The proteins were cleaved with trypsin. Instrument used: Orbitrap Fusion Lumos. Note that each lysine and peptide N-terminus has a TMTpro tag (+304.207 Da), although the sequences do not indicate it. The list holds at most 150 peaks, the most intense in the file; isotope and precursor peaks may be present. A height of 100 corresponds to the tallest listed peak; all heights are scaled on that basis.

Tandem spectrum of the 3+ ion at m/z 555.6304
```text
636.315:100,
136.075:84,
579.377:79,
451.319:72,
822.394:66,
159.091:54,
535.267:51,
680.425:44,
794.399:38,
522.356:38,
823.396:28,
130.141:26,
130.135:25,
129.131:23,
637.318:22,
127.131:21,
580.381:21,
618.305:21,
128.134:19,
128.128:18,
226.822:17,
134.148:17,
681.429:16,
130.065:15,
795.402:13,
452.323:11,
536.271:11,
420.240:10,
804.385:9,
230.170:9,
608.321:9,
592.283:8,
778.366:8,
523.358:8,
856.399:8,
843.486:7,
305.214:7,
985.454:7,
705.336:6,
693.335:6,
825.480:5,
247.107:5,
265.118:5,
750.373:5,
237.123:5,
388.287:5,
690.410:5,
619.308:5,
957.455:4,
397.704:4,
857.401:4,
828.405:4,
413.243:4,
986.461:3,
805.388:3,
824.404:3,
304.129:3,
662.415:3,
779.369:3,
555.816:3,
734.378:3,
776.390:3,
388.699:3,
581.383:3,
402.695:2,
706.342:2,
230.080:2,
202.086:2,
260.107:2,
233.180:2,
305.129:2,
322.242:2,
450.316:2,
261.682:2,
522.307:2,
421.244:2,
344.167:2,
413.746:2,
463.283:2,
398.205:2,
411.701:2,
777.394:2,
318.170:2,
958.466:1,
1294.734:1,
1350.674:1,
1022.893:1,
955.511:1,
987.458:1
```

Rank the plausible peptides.
DN[Deamidated]TWYTGAK - 0.99

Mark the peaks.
[(636.315, "b3"), (136.075, "imm Y"), (579.377, "y3"), (451.319, "y1"), (822.394, "b4"), (159.091, "imm W"), (535.267, "b2"), (680.425, "y4"), (794.399, "a4"), (522.356, "y2"), (823.396, "b4 iso1"), (130.141, "tag reporter"), (130.135, "tag reporter"), (129.131, "tag reporter"), (637.318, "b3 iso1"), (127.131, "tag reporter"), (580.381, "y3 iso1"), (618.305, "b3-18"), (128.134, "tag reporter"), (128.128, "tag reporter"), (134.148, "tag reporter"), (681.429, "y4 iso1"), (795.402, "a4 iso1"), (452.323, "y1 iso1"), (536.271, "b2 iso1"), (420.240, "b1"), (804.385, "b4-18"), (608.321, "a3"), (523.358, "y2 iso1"), (843.486, "y5"), (305.214, "tag ion"), (985.454, "b5"), (825.480, "y5-18"), (247.107, "int. YT-18"), (265.118, "int. YT"), (237.123, "int. YT-28"), (619.308, "b3-18 iso1"), (957.455, "a5"), (413.243, "y5-18^2"), (986.461, "b5 iso1"), (805.388, "b4-18 iso1"), (824.404, "b4 iso2"), (662.415, "y4-18"), (581.383, "y3 iso2"), (261.682, "y2^2"), (421.244, "b1 iso1"), (413.746, "y5-18^2 iso1"), (958.466, "a5 iso1"), (987.458, "b5 iso2")]

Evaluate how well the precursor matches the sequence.
Referenced to the computed m/z of 555.6307, the error is -0.5 ppm.

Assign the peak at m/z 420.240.
m/z: 420.240 | Ion: b1 | Description: the first residue (D), charge 1+

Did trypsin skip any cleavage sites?
Zero missed sites.

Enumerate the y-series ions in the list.
y1, y2, y3, y4 and y5.